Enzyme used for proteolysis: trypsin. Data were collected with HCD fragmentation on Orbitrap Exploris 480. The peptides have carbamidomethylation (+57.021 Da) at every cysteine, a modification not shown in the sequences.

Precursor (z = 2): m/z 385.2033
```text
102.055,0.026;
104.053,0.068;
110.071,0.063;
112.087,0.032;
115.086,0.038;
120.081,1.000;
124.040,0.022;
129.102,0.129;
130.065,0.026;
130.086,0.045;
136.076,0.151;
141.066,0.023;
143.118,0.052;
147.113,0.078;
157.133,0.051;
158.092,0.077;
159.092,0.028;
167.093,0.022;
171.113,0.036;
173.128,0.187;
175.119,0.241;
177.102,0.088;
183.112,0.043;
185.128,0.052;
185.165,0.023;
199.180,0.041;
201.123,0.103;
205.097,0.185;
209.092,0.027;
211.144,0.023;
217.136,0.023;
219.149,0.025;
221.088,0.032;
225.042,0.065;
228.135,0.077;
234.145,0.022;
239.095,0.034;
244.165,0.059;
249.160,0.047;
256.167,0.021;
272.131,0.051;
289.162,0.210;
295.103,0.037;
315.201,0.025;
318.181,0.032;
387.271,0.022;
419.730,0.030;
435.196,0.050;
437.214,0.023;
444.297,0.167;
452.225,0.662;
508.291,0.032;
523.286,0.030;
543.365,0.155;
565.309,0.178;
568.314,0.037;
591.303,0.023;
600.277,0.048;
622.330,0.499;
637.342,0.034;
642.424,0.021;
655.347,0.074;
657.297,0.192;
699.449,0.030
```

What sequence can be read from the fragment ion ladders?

Precursor neutral mass is 768.392 Da (m/z 385.2033, charge state 2+).

Here is the y series, read from the C-terminus and starting from water plus a proton (19.018):
y1 175.119: +156.101 = R
y? 289.162: +114.043 = perhaps N, or G + G
y? 452.225: +163.063 = Y
y? 565.309: +113.084 = L/I
y? 622.330: +57.021 = G
Going from the last y ion to the whole peptide (MH+): 147.07 = F

Start at 1.007 (a proton) and follow the b series from the N-terminus:
b2 205.097: +204.090 = a gap (could be F + G, in either order)
b3 318.181: +113.084 = L/I

Together the steps give FGLY{114.043}R, with each open stretch written as its mass. I and L are not distinguished.

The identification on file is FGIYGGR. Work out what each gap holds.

114.043: GG, 114.043 by calculation
Total: 768.392 Da calculated, 768.392 Da from the precursor.

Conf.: 95%
Peak labels: y1 175.12 | y3 289.16 | y4 452.23 | y5 565.31 | y6 622.33 | b2 205.10 | b3 318.18 | y1-NH3 158.09 | y4-NH3 435.20 | a2 177.10 | int(GI-CO) 143.12 | int(GI) 171.11 | imm. R-NH3 112.09 | imm. F 120.08 | imm. Y 136.08